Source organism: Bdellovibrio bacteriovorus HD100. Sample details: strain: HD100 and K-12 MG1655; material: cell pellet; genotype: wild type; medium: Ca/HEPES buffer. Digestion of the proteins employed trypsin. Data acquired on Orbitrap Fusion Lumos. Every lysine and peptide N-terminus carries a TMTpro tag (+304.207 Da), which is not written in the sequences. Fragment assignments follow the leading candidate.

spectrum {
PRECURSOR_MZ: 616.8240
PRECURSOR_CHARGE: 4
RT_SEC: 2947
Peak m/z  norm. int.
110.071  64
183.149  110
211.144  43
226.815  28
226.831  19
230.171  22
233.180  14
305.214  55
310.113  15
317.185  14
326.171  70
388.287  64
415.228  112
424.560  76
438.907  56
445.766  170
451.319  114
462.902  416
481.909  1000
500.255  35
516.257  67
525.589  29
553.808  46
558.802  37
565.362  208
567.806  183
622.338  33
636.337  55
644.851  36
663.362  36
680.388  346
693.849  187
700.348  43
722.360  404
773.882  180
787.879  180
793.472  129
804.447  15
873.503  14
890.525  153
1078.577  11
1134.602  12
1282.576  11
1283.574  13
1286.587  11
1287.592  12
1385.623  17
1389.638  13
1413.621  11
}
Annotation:
451.32	y1 +K
565.36	y2 +N
680.39	y3 +D
793.47	y4 +L
890.53	y5 +P
445.77	y5++
1078.58	y7 +GM
317.19	b3++ +GDR
1134.60	b8
567.81	b8++
636.34	b9++ +H
424.56	b9+++
693.85	b10++ +D
462.90	b10+++
722.36	b11++ +G
481.91	b11+++
787.88	b12++ +M
525.59	b12+++
663.36	y3-NH3
873.50	y5-NH3
558.80	b8-H2O++
183.15	int. PL-CO
211.14	int. PL
310.11	int. HDG
326.17	int. PLD
110.07	imm(H)
305.21	cleaved tag
Potential peptides:
#1 GDRTEIGTHDGMPLDNK	very strong, 99%
Theoretical neutral mass: 2463.2673 Da
Precursor error: -0.2 ppm
Intensity explained: 83%
Bonds covered: 10 of 16
Source protein: NADH dehydrogenase I chain G (nuoG, Q6MIR8)
Position in protein: 150-166
Observed mass: 2463.267 Da
Order not shown by the fragments: G1-R3, T4-T8